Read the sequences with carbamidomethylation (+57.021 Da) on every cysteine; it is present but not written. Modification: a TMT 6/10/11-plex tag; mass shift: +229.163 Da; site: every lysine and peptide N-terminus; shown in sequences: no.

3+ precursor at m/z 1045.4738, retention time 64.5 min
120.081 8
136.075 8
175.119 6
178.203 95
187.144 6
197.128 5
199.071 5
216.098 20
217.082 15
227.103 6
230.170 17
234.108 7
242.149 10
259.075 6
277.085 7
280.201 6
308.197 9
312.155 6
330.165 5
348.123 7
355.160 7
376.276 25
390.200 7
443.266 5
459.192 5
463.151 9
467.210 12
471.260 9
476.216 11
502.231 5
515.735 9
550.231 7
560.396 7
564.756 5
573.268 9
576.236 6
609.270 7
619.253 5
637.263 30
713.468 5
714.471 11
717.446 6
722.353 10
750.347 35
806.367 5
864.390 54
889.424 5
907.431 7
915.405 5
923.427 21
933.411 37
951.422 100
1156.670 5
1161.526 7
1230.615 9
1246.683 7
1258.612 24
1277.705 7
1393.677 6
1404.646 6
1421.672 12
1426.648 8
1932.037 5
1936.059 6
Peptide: CCSINSPPLYCSSQIDAEM(ox)IDTLQS
How sure: 90%
Chemical formula: C126[13C]4H209N32[15N]O48S4
Monoisotopic mass: 3133.3915 Da
Backbone bonds with an ion: 9 of 24
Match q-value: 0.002
From protein: Vitamin D-binding protein (Gc, P21614)
Protein positions: 452-476
Measured neutral mass: 3133.400 Da
Explained peaks: 951.422 b6 | 864.390 b5 | 933.411 b6-H2O | 750.347 b4 | 637.263 b3 | 1258.612 b9 | 923.427 a6 | 216.098 y2-H2O | 230.170 whole tag | 217.082 y2-NH3 | 1421.672 b10 | 722.353 a4 | 242.149 int QI | 471.260 int PPLY | 463.151 int DAEM(ox) | 308.197 int PPL | 1230.615 a9 | 136.075 imm(Y) | 609.270 a3 | 234.108 y2 | 390.200 b1 | 550.231 b2 | 348.123 int AEM(ox) | 277.085 int EM(ox) | 1404.646 b10-NH3 | 1393.677 a10 | 259.075 int EM(ox)-H2O | 330.165 y3-NH3 | 619.253 b3-H2O | 806.367 y7-NH3

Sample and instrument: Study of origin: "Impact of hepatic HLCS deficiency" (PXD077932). Taxonomy: Mus musculus. Sample conditions: run type: fraction series; material: liver; genotype: Hlcs floxed; time: 24 h fasted; tmt mix: eGFP-injected control and iCre-injected Hlcs liver knockout; fraction: 18. Cleaved with trypsin. Acquired on Orbitrap Fusion Lumos with HCD.